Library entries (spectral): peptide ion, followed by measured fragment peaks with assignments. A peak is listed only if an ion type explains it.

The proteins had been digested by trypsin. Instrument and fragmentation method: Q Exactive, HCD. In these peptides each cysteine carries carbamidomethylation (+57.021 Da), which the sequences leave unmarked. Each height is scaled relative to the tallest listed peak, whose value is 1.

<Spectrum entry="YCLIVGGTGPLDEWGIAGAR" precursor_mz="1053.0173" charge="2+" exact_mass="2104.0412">
<masses>159.091 175.118 242.148 303.176 324.100 374.212 437.182 522.271 544.316 550.266 649.335 730.389 859.442 974.469 1184.600 1241.619 1342.667 1399.686 1456.710 1555.773 1668.856</masses>
<heights>0.53 0.31 0.12 0.10 0.39 0.14 0.86 0.11 0.11 0.27 0.20 0.12 0.16 0.10 0.23 0.43 0.20 0.29 1.00 0.62 0.17</heights>
<label>"immonium W" "y(1)" "GIA internal" "y(3)" "b(2)" "y(4)" "b(3)" "a(4)" "y(6)" "b(4)" "b(5)" "y(7)" "y(8)" "y(9)" "y(11)" "y(12)" "y(13)" "y(14)" "y(15)" "y(16)" "y(17)"</label>
</Spectrum>
How sure: high